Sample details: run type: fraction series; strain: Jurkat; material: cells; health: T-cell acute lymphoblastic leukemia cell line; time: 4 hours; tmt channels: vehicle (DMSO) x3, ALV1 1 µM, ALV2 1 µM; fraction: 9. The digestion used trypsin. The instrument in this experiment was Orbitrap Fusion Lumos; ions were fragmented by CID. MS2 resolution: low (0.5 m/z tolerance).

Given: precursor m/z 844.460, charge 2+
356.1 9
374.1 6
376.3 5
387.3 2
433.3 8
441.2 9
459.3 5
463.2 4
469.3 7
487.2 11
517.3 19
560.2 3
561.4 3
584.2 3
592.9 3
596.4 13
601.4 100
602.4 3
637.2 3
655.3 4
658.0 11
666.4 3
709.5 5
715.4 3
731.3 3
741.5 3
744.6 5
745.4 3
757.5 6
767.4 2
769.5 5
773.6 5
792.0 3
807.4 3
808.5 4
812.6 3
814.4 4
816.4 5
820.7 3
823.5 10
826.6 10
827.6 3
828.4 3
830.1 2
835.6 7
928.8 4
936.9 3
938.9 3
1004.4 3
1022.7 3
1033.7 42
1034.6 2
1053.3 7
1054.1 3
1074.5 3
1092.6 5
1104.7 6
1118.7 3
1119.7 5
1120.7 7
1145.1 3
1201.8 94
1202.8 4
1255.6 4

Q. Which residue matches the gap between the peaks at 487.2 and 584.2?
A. It works out to 97.0, which fits proline (P) (residue mass 97.1).

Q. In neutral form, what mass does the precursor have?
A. Using (m/z − 1.00728) × 2, the mass is 1686.905 Da.

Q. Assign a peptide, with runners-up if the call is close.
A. EEDIPAPLNLYGK(tmt) - 99%

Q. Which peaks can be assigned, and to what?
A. 376.3 y1; 433.3 y2; 596.4 y3; 709.5 y4; 823.5 y5; 1033.7 y7; 517.3 y7++; 1104.7 y8; 1201.8 y9; 601.4 y9++; 658.0 y10++; 715.4 y11++; 374.1 b3; 487.2 b4; 584.2 b5; 655.3 b6; 1092.6 b10; 1255.6 b11; 356.1 b3-H2O; 637.2 b6-H2O; 1074.5 b10-H2O; 459.3 a4; 1034.6 y7 13C; 1202.8 y9 13C

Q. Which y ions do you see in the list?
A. y1, y2, y3, y4, y5, y7, y8, y9, y10 and y11.

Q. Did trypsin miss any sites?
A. No, none.

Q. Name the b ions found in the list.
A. b3, b4, b5, b6, b10 and b11.

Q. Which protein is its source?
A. Methionine adenosyltransferase 2 subunit beta (MAT2B, Q9NZL9), residues 149 to 161.